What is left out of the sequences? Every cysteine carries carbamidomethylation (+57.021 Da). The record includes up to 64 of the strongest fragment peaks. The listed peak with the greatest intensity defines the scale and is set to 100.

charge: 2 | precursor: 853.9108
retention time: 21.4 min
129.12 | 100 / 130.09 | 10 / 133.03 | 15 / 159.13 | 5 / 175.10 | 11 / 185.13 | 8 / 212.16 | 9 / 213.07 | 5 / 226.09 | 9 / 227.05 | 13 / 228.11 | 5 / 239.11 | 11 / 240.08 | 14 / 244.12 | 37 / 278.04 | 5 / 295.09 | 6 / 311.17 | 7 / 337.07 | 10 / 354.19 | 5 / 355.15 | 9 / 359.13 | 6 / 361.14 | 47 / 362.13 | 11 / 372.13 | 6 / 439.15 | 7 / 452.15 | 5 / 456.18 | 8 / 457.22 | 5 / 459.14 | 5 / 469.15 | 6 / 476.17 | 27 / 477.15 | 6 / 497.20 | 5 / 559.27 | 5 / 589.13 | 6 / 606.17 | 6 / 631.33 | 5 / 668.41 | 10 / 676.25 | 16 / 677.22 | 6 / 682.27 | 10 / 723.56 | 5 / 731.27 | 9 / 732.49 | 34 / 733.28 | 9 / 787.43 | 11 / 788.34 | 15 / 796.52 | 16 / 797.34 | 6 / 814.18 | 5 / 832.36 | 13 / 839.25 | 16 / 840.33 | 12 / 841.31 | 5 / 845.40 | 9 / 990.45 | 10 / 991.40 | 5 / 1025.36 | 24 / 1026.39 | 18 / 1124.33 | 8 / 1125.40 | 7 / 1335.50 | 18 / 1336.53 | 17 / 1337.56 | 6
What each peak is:
mz,ion
175.10,y1 +R
361.14,y3 +GE
476.17,y4 +N(+0.98)
589.13,y5 +L
676.25,y6 +S
839.25,y7 +Y
1025.36,y8 +W
1124.33,y9 +V
1335.50,y11 +PN
668.41,y11²⁺
732.49,y12²⁺ +K
796.52,y13²⁺ +Q
244.12,b2 +DQ
372.13,b3 +K
469.15,b4 +P
682.27,b6 +NV
459.14,y4-NH3
787.43,y13-H2O²⁺
226.09,b2-H2O
227.05,b2-NH3
354.19,b3-H2O
355.15,b3-NH3
452.15,b4-NH3
159.13,Imm-W
362.13,y3+i
477.15,y4+i
677.22,y6+i
1026.39,y8+i
1125.40,y9+i
1336.53,y11+i
Peptide: DQKPNVWYSLN(+0.98)GER
Reliability: 0.95
Monoisotopic mass: 1705.8060 Da
Matched intensity: 54%
Backbone bonds with an ion: 12 of 13
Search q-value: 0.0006
Source protein: Eukaryotic translation initiation factor 3 subunit I (eIF3i, O02195)
Residues: 31-44
Residues whose order the peaks leave open: G12-E13

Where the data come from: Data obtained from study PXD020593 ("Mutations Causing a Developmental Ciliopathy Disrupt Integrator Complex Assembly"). Species listed for the study: Drosophila melanogaster and Homo sapiens. Experimental condition: strain: S2. The sample was digested using trypsin. MS used: Orbitrap Fusion. Fragments were measured at unit resolution, so match them within 0.5 m/z.